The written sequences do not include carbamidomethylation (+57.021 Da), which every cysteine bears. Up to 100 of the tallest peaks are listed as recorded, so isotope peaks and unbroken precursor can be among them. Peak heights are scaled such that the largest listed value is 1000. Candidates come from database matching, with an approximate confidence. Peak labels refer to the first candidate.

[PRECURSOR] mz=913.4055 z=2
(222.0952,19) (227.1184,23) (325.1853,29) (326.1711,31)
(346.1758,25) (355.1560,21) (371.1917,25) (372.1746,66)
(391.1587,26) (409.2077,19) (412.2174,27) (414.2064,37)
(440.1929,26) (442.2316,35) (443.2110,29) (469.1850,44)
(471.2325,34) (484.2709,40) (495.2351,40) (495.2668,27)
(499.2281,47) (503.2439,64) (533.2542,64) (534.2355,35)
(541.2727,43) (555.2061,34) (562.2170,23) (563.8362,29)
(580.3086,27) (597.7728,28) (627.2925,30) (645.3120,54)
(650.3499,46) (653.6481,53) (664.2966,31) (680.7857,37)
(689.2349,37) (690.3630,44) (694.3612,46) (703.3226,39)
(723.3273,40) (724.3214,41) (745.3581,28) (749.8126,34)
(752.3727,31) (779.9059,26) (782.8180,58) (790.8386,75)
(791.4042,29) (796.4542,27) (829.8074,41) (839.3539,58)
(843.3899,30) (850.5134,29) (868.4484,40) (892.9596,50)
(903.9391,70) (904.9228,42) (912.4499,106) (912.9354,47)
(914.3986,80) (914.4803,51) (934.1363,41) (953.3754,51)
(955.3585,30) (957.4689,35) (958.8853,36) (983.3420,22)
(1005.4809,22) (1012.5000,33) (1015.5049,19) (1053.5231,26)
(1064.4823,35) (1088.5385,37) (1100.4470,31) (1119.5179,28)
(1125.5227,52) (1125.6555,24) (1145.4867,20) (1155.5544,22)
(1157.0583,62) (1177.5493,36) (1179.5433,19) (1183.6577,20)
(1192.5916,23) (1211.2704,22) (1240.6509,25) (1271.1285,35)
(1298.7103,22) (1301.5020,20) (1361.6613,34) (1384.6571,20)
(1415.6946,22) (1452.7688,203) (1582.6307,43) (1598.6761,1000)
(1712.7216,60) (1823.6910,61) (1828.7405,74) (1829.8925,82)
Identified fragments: -
Candidate sequences: not identified
Observed mass: 1824.796 Da

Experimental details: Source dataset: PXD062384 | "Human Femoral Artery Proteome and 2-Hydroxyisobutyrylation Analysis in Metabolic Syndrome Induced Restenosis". The sample originates from Homo sapiens. Peptides were generated by digestion with trypsin. These spectra were measured on timsTOF Pro. These are deconvoluted peaks, so an ion of higher charge, the precursor included, can appear at its 1+ m/z.